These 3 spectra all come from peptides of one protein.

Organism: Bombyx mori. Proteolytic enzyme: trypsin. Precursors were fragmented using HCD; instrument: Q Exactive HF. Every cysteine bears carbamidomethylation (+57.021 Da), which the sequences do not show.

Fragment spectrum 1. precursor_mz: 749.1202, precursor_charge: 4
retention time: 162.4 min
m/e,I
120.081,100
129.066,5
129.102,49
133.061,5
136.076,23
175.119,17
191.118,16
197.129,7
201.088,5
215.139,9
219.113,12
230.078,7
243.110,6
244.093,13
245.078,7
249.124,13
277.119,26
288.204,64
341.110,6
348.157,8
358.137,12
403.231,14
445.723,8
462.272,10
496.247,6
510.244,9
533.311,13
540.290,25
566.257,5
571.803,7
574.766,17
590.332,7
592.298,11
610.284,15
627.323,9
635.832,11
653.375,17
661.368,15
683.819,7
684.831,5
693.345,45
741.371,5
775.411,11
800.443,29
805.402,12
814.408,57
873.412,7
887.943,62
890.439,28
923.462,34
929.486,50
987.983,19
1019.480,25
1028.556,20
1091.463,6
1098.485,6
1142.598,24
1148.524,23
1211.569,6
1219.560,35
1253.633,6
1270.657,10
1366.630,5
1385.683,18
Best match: KYGLAGANDEEAFEIDQNVEFLHDIR [99%]
Fragment assignments: [(175.12, "y1+"), (288.20, "y2+"), (403.23, "y3+"), (540.29, "y4+"), (653.38, "y5+"), (800.44, "y6+"), (929.49, "y7+"), (1028.56, "y8+"), (1142.60, "y9+"), (571.80, "y9++"), (1270.66, "y10+"), (635.83, "y10++"), (1385.68, "y11+"), (693.35, "y11++"), (814.41, "y13++"), (887.94, "y14++"), (592.30, "y14+++"), (923.46, "y15++"), (987.98, "y16++"), (462.27, "b4+"), (533.31, "b5+"), (590.33, "b6+"), (661.37, "b7+"), (775.41, "b8+"), (890.44, "b9+"), (445.72, "b9++"), (1019.48, "b10+"), (510.24, "b10++"), (1148.52, "b11+"), (574.77, "b11++"), (1219.56, "b12+"), (610.28, "b12++"), (1366.63, "b13+"), (683.82, "b13++"), (1253.63, "y10-NH3+"), (627.32, "y10-NH3++"), (684.83, "y11-NH3++"), (741.37, "y12-NH3++"), (805.40, "y13-H2O++"), (873.41, "b9-NH3+"), (566.26, "b11-NH3++"), (129.07, "internal AG"), (191.12, "internal AF-CO"), (201.09, "internal EA"), (219.11, "internal AF"), (230.08, "internal ND"), (243.11, "internal QN"), (244.09, "internal DQ"), (245.08, "internal DE"), (249.12, "internal FE-CO"), (277.12, "internal FE"), (348.16, "internal EAF"), (358.14, "internal DQN"), (120.08, "imm F"), (136.08, "imm Y")]

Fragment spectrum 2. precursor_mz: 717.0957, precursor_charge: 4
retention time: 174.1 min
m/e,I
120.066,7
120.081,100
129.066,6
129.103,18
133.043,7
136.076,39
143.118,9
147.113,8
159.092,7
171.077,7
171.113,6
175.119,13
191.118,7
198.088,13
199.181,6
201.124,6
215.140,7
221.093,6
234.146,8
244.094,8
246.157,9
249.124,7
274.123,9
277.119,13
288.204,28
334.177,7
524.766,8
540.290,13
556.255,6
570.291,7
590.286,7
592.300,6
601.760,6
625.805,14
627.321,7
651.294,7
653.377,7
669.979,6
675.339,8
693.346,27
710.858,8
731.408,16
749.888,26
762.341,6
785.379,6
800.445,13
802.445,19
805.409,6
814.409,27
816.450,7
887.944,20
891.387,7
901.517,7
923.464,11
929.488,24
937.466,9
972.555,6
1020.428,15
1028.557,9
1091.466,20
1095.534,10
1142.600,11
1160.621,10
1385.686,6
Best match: YGLAGANDEEAFEIDQNVEFLHDIR [99%]
Fragment assignments: [(175.12, "y1+"), (288.20, "y2+"), (540.29, "y4+"), (653.38, "y5+"), (800.45, "y6+"), (929.49, "y7+"), (1028.56, "y8+"), (1142.60, "y9+"), (1385.69, "y11+"), (693.35, "y11++"), (749.89, "y12++"), (814.41, "y13++"), (887.94, "y14++"), (592.30, "y14+++"), (923.46, "y15++"), (221.09, "b2+"), (334.18, "b3+"), (762.34, "b8+"), (891.39, "b9+"), (1020.43, "b10+"), (1091.47, "b11+"), (627.32, "y10-NH3++"), (805.41, "y13-H2O++"), (129.07, "internal AG"), (143.12, "internal GL-CO"), (171.11, "internal GL"), (244.09, "internal DQ"), (249.12, "internal FE-CO"), (277.12, "internal FE"), (120.08, "imm F"), (136.08, "imm Y")]

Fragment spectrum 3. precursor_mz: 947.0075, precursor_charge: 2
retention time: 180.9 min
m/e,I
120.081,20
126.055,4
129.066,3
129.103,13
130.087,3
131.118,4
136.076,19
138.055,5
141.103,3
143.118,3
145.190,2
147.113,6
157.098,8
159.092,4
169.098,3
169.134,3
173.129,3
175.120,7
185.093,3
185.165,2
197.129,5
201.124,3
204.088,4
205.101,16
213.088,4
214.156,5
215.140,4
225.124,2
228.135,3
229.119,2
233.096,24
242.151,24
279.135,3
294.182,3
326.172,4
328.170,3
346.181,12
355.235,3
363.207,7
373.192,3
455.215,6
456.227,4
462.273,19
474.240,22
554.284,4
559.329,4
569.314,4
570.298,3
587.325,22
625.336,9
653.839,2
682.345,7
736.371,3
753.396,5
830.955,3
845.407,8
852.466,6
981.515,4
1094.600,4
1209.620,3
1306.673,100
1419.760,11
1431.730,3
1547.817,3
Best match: TMLQIPDLEVQYPAFK [99%]
Fragment assignments: [(147.11, "y1+"), (294.18, "y2+"), (462.27, "y4+"), (625.34, "y5+"), (753.40, "y6+"), (852.47, "y7+"), (981.52, "y8+"), (1094.60, "y9+"), (1209.62, "y10+"), (1306.67, "y11+"), (653.84, "y11++"), (1419.76, "y12+"), (1547.82, "y13+"), (830.96, "y14++"), (233.10, "b2+"), (346.18, "b3+"), (474.24, "b4+"), (587.33, "b5+"), (1431.73, "b12+"), (129.10, "y1-H2O+"), (130.09, "y1-NH3+"), (736.37, "y6-NH3+"), (328.17, "b3-H2O+"), (456.23, "b4-H2O+"), (569.31, "b5-H2O+"), (570.30, "b5-NH3+"), (205.10, "a2+"), (559.33, "a5+"), (141.10, "internal PA-CO"), (169.10, "internal PA"), (185.09, "internal PD-CO"), (201.12, "internal DL-CO"), (213.09, "internal PD"), (214.16, "internal LQ-CO"), (228.14, "internal VQ"), (229.12, "internal DL"), (242.15, "internal LQ"), (326.17, "internal IPD"), (355.24, "internal LQI"), (373.19, "internal MLQ"), (455.22, "internal PDLE"), (554.28, "internal PDLEV"), (682.35, "internal PDLEVQ"), (120.08, "imm F"), (136.08, "imm Y")]

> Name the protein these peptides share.
glutathione transferase (692631, Q7Z1E3).

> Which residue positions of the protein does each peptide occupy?
KYGLAGANDEEAFEIDQNVEFLHDIR (74-99), YGLAGANDEEAFEIDQNVEFLHDIR (75-99), TMLQIPDLEVQYPAFK (165-180).

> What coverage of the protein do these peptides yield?
That is 42 of 206 residues, so 20%.